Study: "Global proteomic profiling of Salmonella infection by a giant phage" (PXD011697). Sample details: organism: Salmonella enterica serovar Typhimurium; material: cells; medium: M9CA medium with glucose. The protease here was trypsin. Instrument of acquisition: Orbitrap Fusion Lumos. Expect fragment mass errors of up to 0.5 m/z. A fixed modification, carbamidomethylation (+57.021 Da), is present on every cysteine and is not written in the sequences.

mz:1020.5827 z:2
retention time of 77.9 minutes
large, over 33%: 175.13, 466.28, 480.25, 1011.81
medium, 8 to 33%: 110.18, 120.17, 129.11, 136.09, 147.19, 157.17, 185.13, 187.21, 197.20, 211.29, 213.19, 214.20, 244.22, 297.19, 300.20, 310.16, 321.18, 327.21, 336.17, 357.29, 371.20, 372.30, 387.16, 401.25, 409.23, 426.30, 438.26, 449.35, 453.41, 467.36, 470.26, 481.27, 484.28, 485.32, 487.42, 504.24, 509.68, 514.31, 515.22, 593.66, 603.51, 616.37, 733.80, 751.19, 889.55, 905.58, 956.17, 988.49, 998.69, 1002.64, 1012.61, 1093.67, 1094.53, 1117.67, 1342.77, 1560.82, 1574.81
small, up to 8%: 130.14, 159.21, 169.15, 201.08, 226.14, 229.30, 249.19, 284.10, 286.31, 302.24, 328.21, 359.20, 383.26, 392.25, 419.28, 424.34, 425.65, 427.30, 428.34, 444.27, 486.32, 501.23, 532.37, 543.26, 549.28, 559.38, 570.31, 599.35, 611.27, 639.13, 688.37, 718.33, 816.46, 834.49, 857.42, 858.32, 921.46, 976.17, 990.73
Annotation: 175.13: y1 | 409.23: y3 | 480.25: y4 | 1574.81: y15 | 310.16: b3 | 466.28: b4 | 834.49: b8 | 905.58: b9 | 453.41: b9(2+) | 1117.67: b11 | 1560.82: b15 | 157.17: y1-18 | 321.18: y2-17 | 392.25: y3-17 | 449.35: b4-17 | 616.37: b6-18 | 816.46: b8-18 | 438.26: a4 | 1011.81: precursor-18(2+) | 136.09: immonium Y | 467.36: b4+i | 481.27: y4+i
Match: LPVRPAVTALVSIQDAAYR
Posterior probability: 99%
Next best: none
Modifications: none
Chemical formula: C92H154N26O26
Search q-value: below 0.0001
Order taken from the database: L1-V3, P5-T8, L10-V11, S12-D15, A17-Y18